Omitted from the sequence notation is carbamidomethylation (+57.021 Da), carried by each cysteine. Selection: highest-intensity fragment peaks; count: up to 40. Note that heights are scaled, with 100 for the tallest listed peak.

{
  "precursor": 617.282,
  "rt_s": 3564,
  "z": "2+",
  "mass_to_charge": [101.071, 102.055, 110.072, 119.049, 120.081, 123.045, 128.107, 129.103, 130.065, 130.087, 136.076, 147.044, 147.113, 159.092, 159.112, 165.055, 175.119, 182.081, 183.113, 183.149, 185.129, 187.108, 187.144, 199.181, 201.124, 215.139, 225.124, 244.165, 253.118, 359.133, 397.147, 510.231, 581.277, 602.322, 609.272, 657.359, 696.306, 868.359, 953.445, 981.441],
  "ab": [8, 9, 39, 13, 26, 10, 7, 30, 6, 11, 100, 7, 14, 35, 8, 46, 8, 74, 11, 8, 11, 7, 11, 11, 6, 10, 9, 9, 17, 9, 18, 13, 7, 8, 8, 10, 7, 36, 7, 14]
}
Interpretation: DGWLHSGDIAY - 0.50 or DGWLHSGDLAY - 0.50
Interpreted peaks for the first candidate: {"110.07": "imm. H", "136.08": "imm. Y", "159.09": "imm. W", "182.08": "y1+", "185.13": "int. IA", "253.12": "y2+", "359.13": "b3+", "397.15": "int. HSGD", "609.27": "b5+", "696.31": "b6+", "868.36": "b8+", "953.45": "a9+", "981.44": "b9+"}

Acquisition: Protease: trypsin. The measurements used Q Exactive as the mass spectrometer and HCD for fragmentation.